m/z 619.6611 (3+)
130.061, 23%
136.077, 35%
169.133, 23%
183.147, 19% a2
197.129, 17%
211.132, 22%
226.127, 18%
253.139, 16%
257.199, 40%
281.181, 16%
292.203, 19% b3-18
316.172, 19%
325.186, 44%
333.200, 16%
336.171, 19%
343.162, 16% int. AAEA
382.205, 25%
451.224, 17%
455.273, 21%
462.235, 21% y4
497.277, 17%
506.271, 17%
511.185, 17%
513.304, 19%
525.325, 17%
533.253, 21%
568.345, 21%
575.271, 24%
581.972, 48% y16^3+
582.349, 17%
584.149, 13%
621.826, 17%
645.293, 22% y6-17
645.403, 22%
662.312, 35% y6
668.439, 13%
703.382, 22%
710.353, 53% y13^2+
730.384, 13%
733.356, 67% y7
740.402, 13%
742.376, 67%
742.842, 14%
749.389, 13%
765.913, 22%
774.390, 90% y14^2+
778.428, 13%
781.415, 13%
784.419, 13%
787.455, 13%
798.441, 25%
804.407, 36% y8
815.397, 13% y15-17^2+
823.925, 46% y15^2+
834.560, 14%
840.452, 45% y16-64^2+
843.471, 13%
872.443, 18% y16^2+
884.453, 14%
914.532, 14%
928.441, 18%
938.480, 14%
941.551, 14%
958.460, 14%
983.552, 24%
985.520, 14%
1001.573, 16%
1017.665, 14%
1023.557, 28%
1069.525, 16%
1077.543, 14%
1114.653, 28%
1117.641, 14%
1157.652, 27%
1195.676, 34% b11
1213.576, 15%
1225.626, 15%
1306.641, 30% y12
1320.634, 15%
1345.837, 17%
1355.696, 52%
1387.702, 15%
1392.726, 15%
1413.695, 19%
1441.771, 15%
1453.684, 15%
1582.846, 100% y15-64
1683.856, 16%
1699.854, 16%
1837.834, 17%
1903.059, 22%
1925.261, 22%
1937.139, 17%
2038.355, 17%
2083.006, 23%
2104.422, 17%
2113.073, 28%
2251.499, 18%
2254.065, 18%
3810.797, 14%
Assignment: LPVQLQRAM(ox)AAEAEASR - very high
Mods: oxidation on M9; Monoisotopic mass: 1855.9574 Da; Precursor mass error: +2.2 ppm; Share of listed intensity explained: 31%; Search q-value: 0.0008; Observed mass: 1855.961 Da; Stretches of unproven order: Q6-M9, E12-A13, E14-R17

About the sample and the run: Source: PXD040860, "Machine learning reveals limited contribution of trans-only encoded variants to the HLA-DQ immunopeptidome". Source species: Homo sapiens. Sample details: run type: fraction series; strain: IHW09043; material: HLA-homozygous B lymphoblastoid cells; medium: RPMI with 15% fetal bovine serum and sodium pyruvate; extract: HLA-DQ-bound peptides (SPVL3 antibody affinity eluate); fraction: RP-HPLC fraction 22. Which protease was used? None; the peptides were measured undigested. The instrument in this experiment was TripleTOF 5600.